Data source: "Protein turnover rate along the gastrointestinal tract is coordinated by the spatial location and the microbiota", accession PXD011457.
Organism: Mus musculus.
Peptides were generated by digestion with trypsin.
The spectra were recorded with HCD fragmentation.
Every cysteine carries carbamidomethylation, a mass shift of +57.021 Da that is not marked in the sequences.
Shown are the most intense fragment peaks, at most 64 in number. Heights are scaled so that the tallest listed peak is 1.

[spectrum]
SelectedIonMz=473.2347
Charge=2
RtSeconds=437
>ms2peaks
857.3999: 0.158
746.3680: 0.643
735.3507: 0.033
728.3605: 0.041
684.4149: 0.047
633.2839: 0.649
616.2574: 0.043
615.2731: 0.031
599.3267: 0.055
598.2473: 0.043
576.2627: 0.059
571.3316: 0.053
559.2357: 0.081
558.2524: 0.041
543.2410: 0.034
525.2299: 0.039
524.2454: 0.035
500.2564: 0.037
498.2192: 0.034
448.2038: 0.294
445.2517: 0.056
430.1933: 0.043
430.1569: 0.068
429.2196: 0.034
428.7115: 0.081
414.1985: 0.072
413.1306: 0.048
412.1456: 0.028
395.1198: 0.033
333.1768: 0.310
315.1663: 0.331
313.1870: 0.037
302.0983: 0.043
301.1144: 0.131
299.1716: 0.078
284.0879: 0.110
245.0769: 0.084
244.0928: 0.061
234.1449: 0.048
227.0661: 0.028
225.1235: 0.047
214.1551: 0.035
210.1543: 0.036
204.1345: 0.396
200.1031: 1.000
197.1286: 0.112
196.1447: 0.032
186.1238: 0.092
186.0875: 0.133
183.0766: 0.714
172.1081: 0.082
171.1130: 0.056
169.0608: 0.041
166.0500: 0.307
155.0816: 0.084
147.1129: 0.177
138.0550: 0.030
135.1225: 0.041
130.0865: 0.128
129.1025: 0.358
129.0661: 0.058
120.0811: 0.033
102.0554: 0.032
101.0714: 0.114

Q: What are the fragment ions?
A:
101.0714,imm(Q)
102.0554,imm(E)
129.1025,y1-H2O
130.0865,y1-NH3
147.1129,y1
171.1130,int(LG)
172.1081,a2
183.0766,b2-NH3
186.0875,int(GQ)
186.1238,y2-H2O
200.1031,b2
204.1345,y2
227.0661,int(DE-H2O)
244.0928,int(QD)
245.0769,int(DE)
284.0879,int(DEG-H2O)
299.1716,int(QLG)
301.1144,int(GQD)
302.0983,int(DEG)
313.1870,b3
315.1663,y3-H2O
333.1768,y3
414.1985,int(LGQD)
428.7115,y8-H2O 2+
430.1569,int(GQDE)
430.1933,y4-H2O
448.2038,y4
558.2524,y5-H2O
559.2357,y5-NH3
576.2627,y5
615.2731,y6-H2O
616.2574,y6-NH3
633.2839,y6
728.3605,y7-H2O
746.3680,y7
857.3999,y8-NH3

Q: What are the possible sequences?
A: AQLGQDEGK - firm

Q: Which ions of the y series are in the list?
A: y1, y2, y3, y4, y5, y6 and y7.

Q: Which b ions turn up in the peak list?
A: b2 and b3.

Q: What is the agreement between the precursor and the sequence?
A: That is an error of -1.6 ppm, since the calculated m/z is 473.2354.